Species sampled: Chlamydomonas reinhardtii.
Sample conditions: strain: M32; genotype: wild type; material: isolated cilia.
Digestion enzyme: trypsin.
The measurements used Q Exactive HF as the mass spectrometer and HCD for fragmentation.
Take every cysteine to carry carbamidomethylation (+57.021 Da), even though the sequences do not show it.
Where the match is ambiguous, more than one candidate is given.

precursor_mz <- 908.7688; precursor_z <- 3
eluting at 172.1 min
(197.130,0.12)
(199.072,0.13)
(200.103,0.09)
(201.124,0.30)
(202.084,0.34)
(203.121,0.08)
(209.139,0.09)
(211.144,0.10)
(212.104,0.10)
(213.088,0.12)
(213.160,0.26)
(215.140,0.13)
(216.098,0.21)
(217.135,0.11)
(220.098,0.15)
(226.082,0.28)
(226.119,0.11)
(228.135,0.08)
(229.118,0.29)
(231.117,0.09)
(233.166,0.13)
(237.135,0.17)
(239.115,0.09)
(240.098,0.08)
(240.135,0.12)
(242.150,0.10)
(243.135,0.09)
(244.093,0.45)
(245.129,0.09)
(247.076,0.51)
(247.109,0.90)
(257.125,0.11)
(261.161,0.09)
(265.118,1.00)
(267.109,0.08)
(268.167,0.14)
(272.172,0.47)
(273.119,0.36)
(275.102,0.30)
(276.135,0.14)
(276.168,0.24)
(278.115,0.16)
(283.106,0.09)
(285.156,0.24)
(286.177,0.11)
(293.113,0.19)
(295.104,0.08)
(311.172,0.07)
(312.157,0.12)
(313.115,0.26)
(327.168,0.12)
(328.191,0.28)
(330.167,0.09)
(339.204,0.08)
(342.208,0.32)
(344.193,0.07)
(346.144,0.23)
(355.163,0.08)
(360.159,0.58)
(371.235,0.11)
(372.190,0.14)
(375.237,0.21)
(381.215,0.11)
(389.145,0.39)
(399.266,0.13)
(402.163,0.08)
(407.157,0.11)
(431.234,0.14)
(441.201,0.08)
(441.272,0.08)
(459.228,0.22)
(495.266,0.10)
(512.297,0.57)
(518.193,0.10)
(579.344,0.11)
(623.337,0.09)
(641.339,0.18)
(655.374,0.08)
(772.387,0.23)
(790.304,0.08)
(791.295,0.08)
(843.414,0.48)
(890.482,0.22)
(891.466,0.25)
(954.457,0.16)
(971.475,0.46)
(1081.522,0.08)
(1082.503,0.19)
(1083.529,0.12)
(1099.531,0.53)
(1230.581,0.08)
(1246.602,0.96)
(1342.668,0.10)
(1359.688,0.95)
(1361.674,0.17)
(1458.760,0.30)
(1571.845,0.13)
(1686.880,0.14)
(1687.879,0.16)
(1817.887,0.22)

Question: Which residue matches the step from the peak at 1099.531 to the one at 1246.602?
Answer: The gap equals 147.071 and corresponds to phenylalanine (F), which has a residue mass of 147.068.

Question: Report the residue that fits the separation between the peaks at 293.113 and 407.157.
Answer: The residue mass of asparagine (N) is 114.043, which matches the gap of 114.044.

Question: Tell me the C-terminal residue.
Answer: R, that is, arginine.

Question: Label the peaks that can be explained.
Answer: 265.118 = a2; 1246.602 = y10; 1359.688 = y11; 360.159 = int MDL; 512.297 = y4; 1099.531 = y9; 247.076 = int MD; 843.414 = y7; 971.475 = y8; 244.093 = int NE; 389.145 = b3-H2O; 273.119 = int SNA; 202.084 = int SN; 201.124 = int VT; 275.102 = b2-H2O; 1458.760 = y12; 229.118 = int DL; 226.082 = int NE-H2O; 213.160 = int LV; 285.156 = int NAV; 276.168 = y2; 772.387 = y6; 346.144 = int VMD; 1817.887 = y15; 459.228 = int VMDL; 216.098 = int NE-CO; 375.237 = y3; 1082.503 = y9-NH3; 293.113 = b2; 641.339 = y5; 237.135 = int HV; 278.115 = int YN; 1687.879 = y14 isotope; 954.457 = y8-NH3; 276.135 = int FQ; 372.190 = int SNAV; 1686.880 = y14; 1571.845 = y13; 233.166 = int LF-CO; 407.157 = b3; 257.125 = int QQ; 495.266 = y4-NH3; 1342.668 = y11-NH3; 518.193 = b4-H2O; 200.103 = int QA; 261.161 = int LF; 231.117 = int VM; 239.115 = int EH-CO; 209.139 = int HV-CO; 623.337 = y5-H2O; 203.121 = int VM-CO; 267.109 = int EH; 790.304 = b7-H2O; 1081.522 = y9-H2O; 402.163 = int ESNA; 441.272 = int DLVL; 791.295 = b7-NH3

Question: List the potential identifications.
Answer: EYNESNAVMDLVLFQQAMEHVTR
Confidence in the match: high
Competing matches: none

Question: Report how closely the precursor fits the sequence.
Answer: The calculated m/z comes out at 908.7634, for an error of +6.0 ppm.

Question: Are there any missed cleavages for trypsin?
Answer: Zero missed sites.

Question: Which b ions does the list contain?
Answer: b2 and b3.

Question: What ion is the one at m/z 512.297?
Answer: m/z 512.297 represents y4, namely the last 4 residues (HVTR), charge 1+.